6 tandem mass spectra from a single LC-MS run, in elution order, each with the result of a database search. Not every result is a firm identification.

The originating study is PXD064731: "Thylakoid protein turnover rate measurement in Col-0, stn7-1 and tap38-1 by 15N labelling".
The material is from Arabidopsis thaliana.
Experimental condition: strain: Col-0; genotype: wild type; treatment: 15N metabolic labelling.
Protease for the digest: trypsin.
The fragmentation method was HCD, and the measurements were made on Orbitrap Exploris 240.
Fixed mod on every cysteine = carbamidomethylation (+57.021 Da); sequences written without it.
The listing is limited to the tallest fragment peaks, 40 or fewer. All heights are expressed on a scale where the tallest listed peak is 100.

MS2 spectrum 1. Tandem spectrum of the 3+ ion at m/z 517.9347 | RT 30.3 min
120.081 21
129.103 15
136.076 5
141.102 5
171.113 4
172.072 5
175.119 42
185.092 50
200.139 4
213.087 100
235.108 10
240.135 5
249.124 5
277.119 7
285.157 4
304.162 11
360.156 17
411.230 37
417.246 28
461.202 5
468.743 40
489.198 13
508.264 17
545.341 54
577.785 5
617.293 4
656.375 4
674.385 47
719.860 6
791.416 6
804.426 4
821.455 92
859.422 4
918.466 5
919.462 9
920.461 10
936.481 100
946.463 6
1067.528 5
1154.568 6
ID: IGNLSFQ(+0.98)NYRPNK
Certainty: 0.85
Other candidates: something else (0.15)
Interpreted peaks: 120.08 -> F immonium | 129.10 -> y(1)-H2O | 920.46 -> y(7) | 791.42 -> y(6) | 719.86 -> y(12)^2 | 1154.57 -> y(9) | 136.08 -> Y immonium | 1067.53 -> y(8) | 577.79 -> y(9)^2 | 285.16 -> b(3) | 171.11 -> b(2)

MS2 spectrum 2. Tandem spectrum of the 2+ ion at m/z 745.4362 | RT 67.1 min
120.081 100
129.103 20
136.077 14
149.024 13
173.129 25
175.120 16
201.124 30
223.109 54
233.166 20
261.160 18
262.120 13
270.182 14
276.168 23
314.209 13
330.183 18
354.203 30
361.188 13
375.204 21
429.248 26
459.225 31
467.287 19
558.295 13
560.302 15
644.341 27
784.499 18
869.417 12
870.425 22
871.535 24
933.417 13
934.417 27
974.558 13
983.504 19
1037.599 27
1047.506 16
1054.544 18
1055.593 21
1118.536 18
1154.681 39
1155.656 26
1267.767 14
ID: KITNLTLSPSVIFG
Certainty: 0.90
Interpreted peaks: 120.08 -> F immonium | 223.11 -> y(2) | 1154.68 -> b(11) | 1037.60 -> b(10)-H2O | 871.54 -> b(8) | 784.50 -> b(7) | 1267.77 -> b(12)

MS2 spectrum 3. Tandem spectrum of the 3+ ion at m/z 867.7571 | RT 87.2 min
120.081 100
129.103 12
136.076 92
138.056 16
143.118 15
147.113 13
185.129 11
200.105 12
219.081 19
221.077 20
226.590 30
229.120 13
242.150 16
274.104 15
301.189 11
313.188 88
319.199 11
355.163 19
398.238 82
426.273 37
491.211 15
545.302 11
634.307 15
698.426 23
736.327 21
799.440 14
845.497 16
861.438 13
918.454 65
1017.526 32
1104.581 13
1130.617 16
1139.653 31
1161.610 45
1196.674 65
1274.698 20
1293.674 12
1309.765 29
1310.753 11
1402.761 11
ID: SGEFDSLPEQAFYLVGNIDEATAK
Certainty: 0.90
Interpreted peaks: 120.08 -> F immonium | 136.08 -> Y immonium | 918.45 -> y(9) | 1017.53 -> y(10) | 355.16 -> PEQ internal | 1130.62 -> y(11) | 274.10 -> b(3) | 634.31 -> y(6) | 147.11 -> y(1) | 861.44 -> y(8) | 129.10 -> y(1)-H2O | 1293.67 -> y(12) | 301.19 -> y(3)-H2O | 319.20 -> y(3)

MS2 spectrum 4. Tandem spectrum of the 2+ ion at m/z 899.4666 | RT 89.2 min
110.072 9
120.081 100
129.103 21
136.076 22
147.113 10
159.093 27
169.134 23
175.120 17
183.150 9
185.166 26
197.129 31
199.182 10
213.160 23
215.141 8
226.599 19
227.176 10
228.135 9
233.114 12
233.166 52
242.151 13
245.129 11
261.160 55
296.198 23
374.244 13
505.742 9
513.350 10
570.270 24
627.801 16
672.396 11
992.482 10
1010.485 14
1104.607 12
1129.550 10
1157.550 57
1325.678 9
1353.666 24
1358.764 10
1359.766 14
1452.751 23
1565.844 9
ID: RMPTFFETFPVVLVD
Certainty: 0.80
Other candidates: something else (0.20)
Interpreted peaks: 120.08 -> F immonium | 1157.55 -> b(9) | 570.27 -> b(9)-H2O^2 | 1353.67 -> b(11) | 1452.75 -> b(12) | 296.20 -> PVV internal | 627.80 -> b(10)^2 | 1010.49 -> b(8) | 233.11 -> y(2) | 992.48 -> b(8)-H2O | 1129.55 -> a(9) | 1565.84 -> b(13) | 1325.68 -> a(11) | 505.74 -> b(8)^2

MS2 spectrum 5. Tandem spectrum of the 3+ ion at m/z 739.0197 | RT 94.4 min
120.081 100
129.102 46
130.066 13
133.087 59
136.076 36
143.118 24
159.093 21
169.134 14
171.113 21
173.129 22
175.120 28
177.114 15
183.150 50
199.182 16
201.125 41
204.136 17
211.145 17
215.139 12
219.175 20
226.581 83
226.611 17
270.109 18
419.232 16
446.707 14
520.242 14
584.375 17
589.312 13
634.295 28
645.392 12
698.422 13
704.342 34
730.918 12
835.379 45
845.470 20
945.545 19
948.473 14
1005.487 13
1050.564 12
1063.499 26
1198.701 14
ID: (+27.99)-FTKDEKDLFDIMDDWLR
Certainty: 0.80
Other candidates: something else (0.20)
Interpreted peaks: 120.08 -> F immonium | 835.38 -> y(6) | 704.34 -> y(5) | 175.12 -> y(1) | 634.30 -> b(10)^2 | 1063.50 -> y(8) | 159.09 -> W immonium | 948.47 -> y(7) | 446.71 -> b(7)^2 | 520.24 -> b(4) | 589.31 -> y(4) | 1005.49 -> b(8)

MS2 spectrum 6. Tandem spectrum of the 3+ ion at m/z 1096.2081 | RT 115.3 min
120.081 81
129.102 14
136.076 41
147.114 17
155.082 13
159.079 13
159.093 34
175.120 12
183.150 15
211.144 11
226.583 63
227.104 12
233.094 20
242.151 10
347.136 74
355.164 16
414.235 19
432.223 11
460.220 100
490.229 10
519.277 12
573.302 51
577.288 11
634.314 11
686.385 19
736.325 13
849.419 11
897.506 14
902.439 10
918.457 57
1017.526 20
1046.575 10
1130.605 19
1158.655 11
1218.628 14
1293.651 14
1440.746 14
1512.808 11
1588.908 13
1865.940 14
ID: (+27.99)-GFNLILSGEFDSLPEQAFYLVGNIDEATAK
Certainty: 0.40
Other candidates: something else (0.60)
Interpreted peaks: 460.22 -> b(4) | 120.08 -> F immonium | 347.14 -> b(3) | 918.46 -> y(9) | 573.30 -> b(5) | 136.08 -> Y immonium | 233.09 -> b(2) | 1017.53 -> y(10) | 686.39 -> b(6) | 1130.61 -> y(11) | 147.11 -> y(1) | 355.16 -> PEQ internal | 183.15 -> LP-CO internal | 129.10 -> y(1)-H2O | 1293.65 -> y(12) | 1865.94 -> y(17) | 1440.75 -> y(13) | 519.28 -> y(5) | 227.10 -> PE internal | 634.31 -> y(6) | 432.22 -> a(4) | 211.14 -> LP internal